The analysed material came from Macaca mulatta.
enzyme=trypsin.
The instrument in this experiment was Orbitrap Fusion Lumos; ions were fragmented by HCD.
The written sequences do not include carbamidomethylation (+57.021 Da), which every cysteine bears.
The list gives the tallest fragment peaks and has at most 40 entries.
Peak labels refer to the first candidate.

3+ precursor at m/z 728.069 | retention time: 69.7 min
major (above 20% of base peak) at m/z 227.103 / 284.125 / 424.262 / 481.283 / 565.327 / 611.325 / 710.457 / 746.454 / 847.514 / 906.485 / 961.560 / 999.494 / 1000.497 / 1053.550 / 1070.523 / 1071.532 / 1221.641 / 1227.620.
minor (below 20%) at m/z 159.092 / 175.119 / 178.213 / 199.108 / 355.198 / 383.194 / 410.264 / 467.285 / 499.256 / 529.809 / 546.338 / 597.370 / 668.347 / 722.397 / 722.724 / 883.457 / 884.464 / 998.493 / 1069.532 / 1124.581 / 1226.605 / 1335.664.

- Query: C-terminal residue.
  That is arginine (R).

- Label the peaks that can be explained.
  175.12 is y1+; 546.34 is y5+; 746.45 is y7+; 906.49 is y8+; 1053.55 is y9+; 1124.58 is y10+; 1221.64 is y11+; 611.33 is y11++; 668.35 is y12++; 597.37 is b5+; 710.46 is b6+; 847.51 is b7+; 424.26 is b7++; 961.56 is b8+; 481.28 is b8++; 529.81 is b9++; 565.33 is b10++; 722.40 is precursor-NH3+++

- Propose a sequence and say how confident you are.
  VRVELLHNPAFCSLATAKR (prob. 0.99)

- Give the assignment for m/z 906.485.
  The identity of the m/z 906.485 peak is y8+: the last 8 residues (CSLATAKR), charge 1+.